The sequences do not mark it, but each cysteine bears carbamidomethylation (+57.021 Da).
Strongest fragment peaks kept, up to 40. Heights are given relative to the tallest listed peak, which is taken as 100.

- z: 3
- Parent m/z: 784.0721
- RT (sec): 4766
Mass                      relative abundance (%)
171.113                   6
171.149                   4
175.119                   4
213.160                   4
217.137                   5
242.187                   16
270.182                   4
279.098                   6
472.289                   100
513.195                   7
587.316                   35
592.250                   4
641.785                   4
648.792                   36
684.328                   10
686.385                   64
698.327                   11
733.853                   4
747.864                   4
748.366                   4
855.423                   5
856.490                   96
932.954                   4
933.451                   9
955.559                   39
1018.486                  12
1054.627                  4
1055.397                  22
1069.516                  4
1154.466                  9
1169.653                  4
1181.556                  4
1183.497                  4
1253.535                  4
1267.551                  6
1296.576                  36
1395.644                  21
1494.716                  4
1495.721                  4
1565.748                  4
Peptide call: LKPNEGDTYYDVVAVVDPVTR (prob. 99%)
PTMs: none
Monoisotopic mass: 2349.1852 Da
Matched intensity: 85%
Backbone bonds with an ion: 12 of 20
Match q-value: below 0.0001
Measured neutral mass: 2349.194 Da
Ions assigned:
171.113 → internal VA
175.119 → y1
242.187 → b2
270.182 → internal VVA
279.098 → internal YD
472.289 → y4
513.195 → internal PNEGD
587.316 → y5
648.792 → b11^2
686.385 → y6
698.327 → b12^2
747.864 → b13^2
748.366 → b13^2 isotope
855.423 → b8
856.490 → y8
955.559 → y9
1018.486 → b9
1054.627 → y10
1169.653 → y11
1181.556 → b10
1296.576 → b11
1395.644 → b12
1494.716 → b13
1495.721 → b13 isotope
1565.748 → b14

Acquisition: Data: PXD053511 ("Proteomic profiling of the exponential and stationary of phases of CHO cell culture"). Origin (species): Cricetulus griseus. Recorded for this sample: strain: CHO-K1GS (non-antibody producing); material: cell pellet; medium: CD FortiCHO with 4 mM L-glutamine; treatment: cycloheximide before harvest; dose: 100 µg/ml for 5 min; time: 96 h (exponential phase). Proteins were cut into peptides with trypsin. Fragment spectra were generated by HCD and measured on Orbitrap Eclipse.